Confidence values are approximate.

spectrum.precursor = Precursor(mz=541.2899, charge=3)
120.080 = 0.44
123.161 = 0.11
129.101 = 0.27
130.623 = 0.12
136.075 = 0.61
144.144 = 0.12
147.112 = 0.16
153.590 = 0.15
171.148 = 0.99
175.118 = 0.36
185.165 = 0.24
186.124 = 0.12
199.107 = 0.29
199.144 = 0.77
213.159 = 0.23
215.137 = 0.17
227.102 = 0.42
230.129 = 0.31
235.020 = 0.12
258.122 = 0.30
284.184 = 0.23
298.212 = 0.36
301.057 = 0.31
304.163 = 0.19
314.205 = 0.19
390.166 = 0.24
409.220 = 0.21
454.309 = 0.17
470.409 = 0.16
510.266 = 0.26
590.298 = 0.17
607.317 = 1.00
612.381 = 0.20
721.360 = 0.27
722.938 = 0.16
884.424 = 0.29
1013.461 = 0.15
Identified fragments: 175.118 [y1 +R], 409.220 [y3 +AY], 510.266 [y4 +T], 607.317 [y5 +P], 304.163 [y5²⁺], 721.360 [y6 +N], 884.424 [y7 +Y], 1013.461 [y8 +E], 199.144 [b2 +VV], 298.212 [b3 +V], 590.298 [y5-NH3], 171.148 [a2], 185.165 [internal VI-CO], 199.107 [internal TP], 213.159 [internal VI], 215.137 [internal IT], 227.102 [internal PE], 314.205 [internal VIT], 390.166 [internal PEY], 136.075 [imm(Y)]
Proposed peptides: {"VVVITPEYNPTAYR": 0.99}
Modifications: none; Elemental formula: C75H116N18O22; Calculated mass: 1620.8512 Da; Mass error: -2.0 ppm; Bonds covered: 9 of 13; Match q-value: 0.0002; Measured neutral mass: 1620.848 Da; Order not fixed by the main ion series: I4-P6, A12-Y13

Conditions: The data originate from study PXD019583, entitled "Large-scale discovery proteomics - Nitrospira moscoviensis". The sample was obtained from Nitrospira moscoviensis. Experimental condition: run type: fraction series; strain: M-1; genome: NZ_CP011801.1; material: cells; medium: NOB mineral salts medium with nitrite; setting: membrane bioreactor, steady state; extract: soluble protein fraction, high pH reversed-phase fractionated; fraction: high pH fraction 7. Digestion was done with trypsin. The instrument was Q Exactive.